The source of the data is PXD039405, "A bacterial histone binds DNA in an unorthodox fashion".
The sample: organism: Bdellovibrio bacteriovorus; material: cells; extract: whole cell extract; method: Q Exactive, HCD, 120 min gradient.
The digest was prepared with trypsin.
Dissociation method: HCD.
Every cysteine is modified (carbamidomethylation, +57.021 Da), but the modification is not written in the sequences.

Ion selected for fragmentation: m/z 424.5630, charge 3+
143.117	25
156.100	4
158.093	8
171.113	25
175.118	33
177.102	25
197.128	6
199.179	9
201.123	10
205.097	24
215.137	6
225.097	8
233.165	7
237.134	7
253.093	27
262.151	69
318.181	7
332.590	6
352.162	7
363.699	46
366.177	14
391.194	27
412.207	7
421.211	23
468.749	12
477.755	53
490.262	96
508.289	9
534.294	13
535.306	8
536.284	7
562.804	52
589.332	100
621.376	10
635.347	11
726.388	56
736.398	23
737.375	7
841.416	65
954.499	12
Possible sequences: {"FGLLDHVVESR": "favoured, 70%", "FGLIDHVVESR": "outside chance, 25%"}
Measured neutral mass: 1270.667 Da
Identified fragments for the leading candidate: y5 = 589.332; y4 = 490.262; y2 = 262.151; y7 = 841.416; y6 = 726.388; y8(2+) = 477.755; y10(2+) = 562.804; y6(2+) = 363.699; y1 = 175.118; int. DH = 253.093; y3 = 391.194; int. GL = 171.113; int. GL-CO = 143.117; a2 = 177.102; b2 = 205.097; y7(2+) = 421.211; int. LDH = 366.177; y9(2+) = 534.294; y8 = 954.499; y8-H2O(2+) = 468.749; y1-NH3 = 158.093; int. DH-CO = 225.097; int. HV = 237.134; int. DHV = 352.162; b3 = 318.181; y7-H2O(2+) = 412.207